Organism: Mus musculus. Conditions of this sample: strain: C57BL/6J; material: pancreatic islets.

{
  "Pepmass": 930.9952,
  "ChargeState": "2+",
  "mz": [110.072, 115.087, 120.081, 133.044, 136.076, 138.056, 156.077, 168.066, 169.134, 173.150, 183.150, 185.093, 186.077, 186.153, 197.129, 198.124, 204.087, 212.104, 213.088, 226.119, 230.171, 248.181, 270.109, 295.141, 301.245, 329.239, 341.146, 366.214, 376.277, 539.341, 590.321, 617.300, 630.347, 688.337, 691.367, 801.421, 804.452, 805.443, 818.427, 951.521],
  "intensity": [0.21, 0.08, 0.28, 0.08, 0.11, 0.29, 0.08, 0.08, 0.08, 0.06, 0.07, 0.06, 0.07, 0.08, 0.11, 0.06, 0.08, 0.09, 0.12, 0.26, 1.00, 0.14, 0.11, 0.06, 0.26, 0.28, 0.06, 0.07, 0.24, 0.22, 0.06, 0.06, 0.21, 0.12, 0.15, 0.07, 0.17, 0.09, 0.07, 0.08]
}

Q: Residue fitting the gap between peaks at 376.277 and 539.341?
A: The residue matching the gap of 163.064 is tyrosine (Y), residue mass 163.063.

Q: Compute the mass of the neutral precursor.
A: Result 1859.976 Da; calc: (m/z − 1.00728) × 2.

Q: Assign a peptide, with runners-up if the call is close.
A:
1) (tmt)-VWN(deam)STFIEDYK(tmt), probability 99%

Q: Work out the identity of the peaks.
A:
- 120.081: immonium F
- 136.076: immonium Y
- 230.171: tag ion
- 301.245: a1
- 329.239: b1
- 376.277: y1
- 539.341: y2
- 630.347: b3
- 818.427: b5

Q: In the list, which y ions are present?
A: y1 and y2.